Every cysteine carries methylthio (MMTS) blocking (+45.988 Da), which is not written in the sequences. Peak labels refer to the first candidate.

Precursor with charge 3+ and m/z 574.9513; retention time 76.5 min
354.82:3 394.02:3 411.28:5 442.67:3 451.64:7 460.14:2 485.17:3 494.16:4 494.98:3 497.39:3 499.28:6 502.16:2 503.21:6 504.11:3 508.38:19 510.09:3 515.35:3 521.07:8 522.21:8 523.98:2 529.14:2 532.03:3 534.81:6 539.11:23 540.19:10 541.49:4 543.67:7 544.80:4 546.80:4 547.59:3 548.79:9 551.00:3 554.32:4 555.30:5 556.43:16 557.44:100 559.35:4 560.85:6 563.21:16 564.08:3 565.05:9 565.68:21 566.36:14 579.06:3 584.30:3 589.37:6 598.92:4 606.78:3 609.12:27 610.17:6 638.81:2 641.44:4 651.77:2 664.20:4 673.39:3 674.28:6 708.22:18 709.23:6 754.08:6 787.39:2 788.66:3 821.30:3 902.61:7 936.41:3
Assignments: 609.12 y5, 708.22 y6, 821.30 y7, 936.41 y8, 674.28 b6, 787.39 b7, 508.38 b9^2, 557.44 b10^2, 548.79 b10-H2O^2, 610.17 y5 isotope, 709.23 y6 isotope
Putative peptide: TDTRAEIDLVCELAK (prob. 99%)
Chemical formula: C71H123N19O26S2
Theoretical neutral mass: 1721.8328 Da
Explained intensity: 40%
Bond coverage: 5 of 14
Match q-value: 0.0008
Taxon: Homo sapiens
Observed mass: 1721.832 Da

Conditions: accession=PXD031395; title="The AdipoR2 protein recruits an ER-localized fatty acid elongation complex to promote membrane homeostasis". The study covers Caenorhabditis elegans and Homo sapiens. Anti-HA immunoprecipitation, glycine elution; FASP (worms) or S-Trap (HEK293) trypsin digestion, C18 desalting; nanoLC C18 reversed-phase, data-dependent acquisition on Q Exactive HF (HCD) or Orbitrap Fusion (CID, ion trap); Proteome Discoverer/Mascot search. Sample details: material: whole worms; genotype: HA::PAQR-2 (endogenous tag); extract: anti-HA immunoprecipitate; method: Orbitrap Fusion, CID ion trap. The digestion used trypsin. Fragment ions were generated by CID. MS2 resolution: low (0.5 m/z tolerance).